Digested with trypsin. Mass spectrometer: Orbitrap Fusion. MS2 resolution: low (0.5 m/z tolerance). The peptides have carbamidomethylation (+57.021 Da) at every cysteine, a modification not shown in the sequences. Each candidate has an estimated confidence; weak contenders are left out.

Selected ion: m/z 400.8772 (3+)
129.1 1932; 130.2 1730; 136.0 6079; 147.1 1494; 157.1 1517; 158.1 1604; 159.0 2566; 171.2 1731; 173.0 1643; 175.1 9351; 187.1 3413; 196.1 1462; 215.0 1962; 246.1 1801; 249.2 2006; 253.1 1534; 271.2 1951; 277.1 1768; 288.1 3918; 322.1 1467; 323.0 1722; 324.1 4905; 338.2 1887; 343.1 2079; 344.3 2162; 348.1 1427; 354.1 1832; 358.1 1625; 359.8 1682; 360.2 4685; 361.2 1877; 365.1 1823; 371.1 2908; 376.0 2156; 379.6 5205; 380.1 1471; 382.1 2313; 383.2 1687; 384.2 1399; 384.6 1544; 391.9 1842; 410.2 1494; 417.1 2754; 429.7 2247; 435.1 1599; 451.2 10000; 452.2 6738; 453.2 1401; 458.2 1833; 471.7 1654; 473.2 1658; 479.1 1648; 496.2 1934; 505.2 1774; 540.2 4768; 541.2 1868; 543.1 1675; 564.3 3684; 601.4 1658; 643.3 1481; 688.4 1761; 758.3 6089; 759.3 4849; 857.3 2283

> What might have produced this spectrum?
WHDTPIYLR - 0.99

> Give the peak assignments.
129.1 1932 unassigned; 130.2 1730 unassigned; 136.0 6079 imm. Y; 147.1 1494 unassigned; 157.1 1517 y1-H2O; 158.1 1604 y1-NH3; 159.0 2566 unassigned; 171.2 1731 unassigned; 173.0 1643 unassigned; 175.1 9351 y1; 187.1 3413 unassigned; 196.1 1462 unassigned; 215.0 1962 unassigned; 246.1 1801 unassigned; 249.2 2006 unassigned; 253.1 1534 unassigned; 271.2 1951 unassigned; 277.1 1768 unassigned; 288.1 3918 y2; 322.1 1467 unassigned; 323.0 1722 unassigned; 324.1 4905 b2; 338.2 1887 unassigned; 343.1 2079 unassigned; 344.3 2162 unassigned; 348.1 1427 unassigned; 354.1 1832 unassigned; 358.1 1625 unassigned; 359.8 1682 unassigned; 360.2 4685 unassigned; 361.2 1877 unassigned; 365.1 1823 unassigned; 371.1 2908 unassigned; 376.0 2156 unassigned; 379.6 5205 unassigned; 380.1 1471 unassigned; 382.1 2313 unassigned; 383.2 1687 unassigned; 384.2 1399 unassigned; 384.6 1544 unassigned; 391.9 1842 unassigned; 410.2 1494 unassigned; 417.1 2754 unassigned; 429.7 2247 unassigned; 435.1 1599 unassigned; 451.2 10000 y3; 452.2 6738 unassigned; 453.2 1401 unassigned; 458.2 1833 unassigned; 471.7 1654 unassigned; 473.2 1658 unassigned; 479.1 1648 unassigned; 496.2 1934 unassigned; 505.2 1774 unassigned; 540.2 4768 b4; 541.2 1868 b4 iso1; 543.1 1675 unassigned; 564.3 3684 y4; 601.4 1658 unassigned; 643.3 1481 unassigned; 688.4 1761 unassigned; 758.3 6089 unassigned; 759.3 4849 unassigned; 857.3 2283 unassigned